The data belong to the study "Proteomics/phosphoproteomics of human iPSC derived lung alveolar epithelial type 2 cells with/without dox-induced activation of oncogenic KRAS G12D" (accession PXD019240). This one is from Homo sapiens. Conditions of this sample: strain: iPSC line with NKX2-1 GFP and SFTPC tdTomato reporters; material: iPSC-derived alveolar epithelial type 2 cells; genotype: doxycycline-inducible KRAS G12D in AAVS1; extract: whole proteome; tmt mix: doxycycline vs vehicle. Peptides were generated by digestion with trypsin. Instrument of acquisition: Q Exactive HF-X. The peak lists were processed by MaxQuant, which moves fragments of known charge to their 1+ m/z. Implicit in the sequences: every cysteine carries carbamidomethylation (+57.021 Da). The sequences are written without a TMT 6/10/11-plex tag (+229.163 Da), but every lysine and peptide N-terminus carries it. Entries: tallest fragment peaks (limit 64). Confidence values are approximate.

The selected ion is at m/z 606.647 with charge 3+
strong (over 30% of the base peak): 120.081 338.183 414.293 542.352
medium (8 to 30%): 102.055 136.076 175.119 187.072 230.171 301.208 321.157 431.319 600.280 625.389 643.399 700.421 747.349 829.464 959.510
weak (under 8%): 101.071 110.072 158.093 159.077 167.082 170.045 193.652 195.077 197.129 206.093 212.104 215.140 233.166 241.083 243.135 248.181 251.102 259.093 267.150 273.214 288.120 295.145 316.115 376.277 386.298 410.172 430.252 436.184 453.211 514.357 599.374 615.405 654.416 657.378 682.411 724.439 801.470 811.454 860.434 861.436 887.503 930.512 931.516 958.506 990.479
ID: AIQTGEELFFDYR (99%)
Elemental formula: C81[13C]4H125N18[15N]O25 | Calculated monoisotopic mass: 1816.9199 Da | Explained intensity: 85% | Bond coverage: 12 of 12 | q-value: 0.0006 | Protein: Histone-lysine N-methyltransferase EZH2 (EZH2, Q15910) | Organism: Homo sapiens | Precursor neutral mass: 1816.919 Da | Order not shown by the fragments: none
Annotation: {"y2": 338.18, "imm(F)": 120.08, "b2": 414.29, "b3": 542.35, "b1": 301.21, "y5": 747.35, "intact tag": 230.17, "imm(E)": 102.06, "b6": 829.46, "y1": 175.12, "b4-18": 625.39, "b5": 700.42, "y4": 600.28, "b4": 643.40, "int(GE)": 187.07, "imm(Y)": 136.08, "y2-17": 321.16, "b7": 958.51, "a6": 801.47, "b5-18": 682.41, "a2": 386.30, "y3": 453.21, "imm(Q)": 101.07, "y1-17": 158.09, "int(TG)": 159.08, "a1": 273.21, "int(FF-28)": 267.15, "int(FFD)": 410.17, "int(EE)": 259.09, "int(EE-18)": 241.08, "a3": 514.36, "int(EL-28)": 215.14, "y6": 860.43, "y3-17": 436.18, "int(TGE)": 288.12, "b6-18": 811.45, "a4": 615.41, "int(EL)": 243.14, "int(FF)": 295.15, "a7": 930.51, "int(GEE)": 316.12}